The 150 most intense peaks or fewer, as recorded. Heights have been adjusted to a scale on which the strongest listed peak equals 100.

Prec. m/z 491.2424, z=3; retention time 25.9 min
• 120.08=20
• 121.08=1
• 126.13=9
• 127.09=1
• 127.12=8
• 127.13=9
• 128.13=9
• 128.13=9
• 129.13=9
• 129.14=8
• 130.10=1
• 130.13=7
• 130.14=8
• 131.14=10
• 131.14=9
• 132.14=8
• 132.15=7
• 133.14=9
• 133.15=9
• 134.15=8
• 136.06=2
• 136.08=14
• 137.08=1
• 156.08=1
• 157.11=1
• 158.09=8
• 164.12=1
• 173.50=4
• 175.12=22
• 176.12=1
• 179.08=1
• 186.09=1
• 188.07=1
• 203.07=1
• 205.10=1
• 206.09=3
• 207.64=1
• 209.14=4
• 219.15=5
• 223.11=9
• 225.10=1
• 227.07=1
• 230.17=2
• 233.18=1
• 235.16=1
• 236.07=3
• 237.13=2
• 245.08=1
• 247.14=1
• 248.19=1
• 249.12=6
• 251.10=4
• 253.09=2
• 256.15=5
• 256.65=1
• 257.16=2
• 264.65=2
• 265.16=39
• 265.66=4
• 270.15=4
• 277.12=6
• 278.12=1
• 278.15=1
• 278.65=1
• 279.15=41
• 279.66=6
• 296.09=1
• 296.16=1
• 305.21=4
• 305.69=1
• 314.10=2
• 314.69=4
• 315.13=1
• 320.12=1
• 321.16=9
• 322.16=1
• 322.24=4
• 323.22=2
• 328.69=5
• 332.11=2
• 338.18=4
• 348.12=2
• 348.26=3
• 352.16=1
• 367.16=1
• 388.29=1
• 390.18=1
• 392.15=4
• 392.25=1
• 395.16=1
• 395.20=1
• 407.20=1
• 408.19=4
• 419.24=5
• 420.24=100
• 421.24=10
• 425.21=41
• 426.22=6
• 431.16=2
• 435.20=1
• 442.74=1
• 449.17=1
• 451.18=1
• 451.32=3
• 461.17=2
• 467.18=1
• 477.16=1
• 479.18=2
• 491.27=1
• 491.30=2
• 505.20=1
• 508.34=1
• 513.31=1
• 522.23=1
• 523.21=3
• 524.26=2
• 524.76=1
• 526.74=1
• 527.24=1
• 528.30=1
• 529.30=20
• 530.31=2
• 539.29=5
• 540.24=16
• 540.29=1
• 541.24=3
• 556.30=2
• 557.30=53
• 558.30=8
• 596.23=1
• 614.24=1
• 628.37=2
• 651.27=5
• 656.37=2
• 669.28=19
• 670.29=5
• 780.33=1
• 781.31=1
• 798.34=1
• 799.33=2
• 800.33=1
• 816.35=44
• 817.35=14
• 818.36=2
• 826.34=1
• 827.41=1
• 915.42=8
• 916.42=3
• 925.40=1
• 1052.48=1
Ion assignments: 175.12 y1 +R, 338.18 y2 +Y, 425.21 y3 +S, 540.24 y4 +D, 669.28 y5 +E, 816.35 y6 +F, 915.42 y7 +V, 1052.48 y8 +H, 526.74 y8++, 420.24 b1 +(tmtpro)-D, 557.30 b2 +H, 279.15 b2++, 656.37 b3 +V, 328.69 b3++, 524.26 b6++ +FED, 157.11 y1-H2O, 158.09 y1-NH3, 321.16 y2-NH3, 407.20 y3-H2O, 408.19 y3-NH3, 522.23 y4-H2O, 523.21 y4-NH3, 651.27 y5-H2O, 798.34 y6-H2O, 799.33 y6-NH3, 539.29 b2-H2O, 270.15 b2-H2O++, 392.25 a1, 529.30 a2, 628.37 a3, 203.07 int. DS, 209.14 int. HV-CO, 219.15 int. VF-CO, 223.11 int. SY-CO, 227.07 int. ED-H2O, 237.13 int. HV, 245.08 int. ED, 247.14 int. VF, 249.12 int. FE-CO, 251.10 int. SY, 277.12 int. FE, 314.10 int. EDS-H2O, 332.11 int. EDS, 392.15 int. FED, 479.18 int. FEDS, 120.08 F immonium, 136.08 Y immonium, 305.21 tag ion, 126.13 reporter, 127.12 reporter, 127.13 reporter, 128.13 reporter, 128.13 reporter, 129.13 reporter, 129.14 reporter, 130.13 reporter, 130.14 reporter, 131.14 reporter, 131.14 reporter, 132.14 reporter, 132.15 reporter, 133.14 reporter, 133.15 reporter, 134.15 reporter, 121.08 F immonium iso1, 137.08 Y immonium iso1, 176.12 y1 iso1, 278.12 int. FE iso1, 279.66 b2++ iso1, 322.16 y2-NH3 iso1, 421.24 b1 iso1, 426.22 y3 iso1, 524.76 b6++ iso1, 527.24 y8++ iso1, 530.31 a2 iso1, 540.29 b2-H2O iso1, 541.24 y4 iso1, 558.30 b2 iso1, 670.29 y5 iso1, 800.33 y6-NH3 iso1, 817.35 y6 iso1, 818.36 y6 iso2, 916.42 y7 iso1
Possible sequences:
1. (tmtpro)-DHVFEDSYR 0.99
Calculated mass: 1470.7064 Da
Precursor error: -0.7 ppm
Matched intensity: 84%
Measured neutral mass: 1470.705 Da
Stretches of unproven order: none

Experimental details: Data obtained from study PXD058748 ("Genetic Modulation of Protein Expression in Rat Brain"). The sample was sourced from Rattus norvegicus. Proteolysis was carried out with trypsin. The peptide ions were fragmented by HCD; the mass spectrometer was Orbitrap Fusion.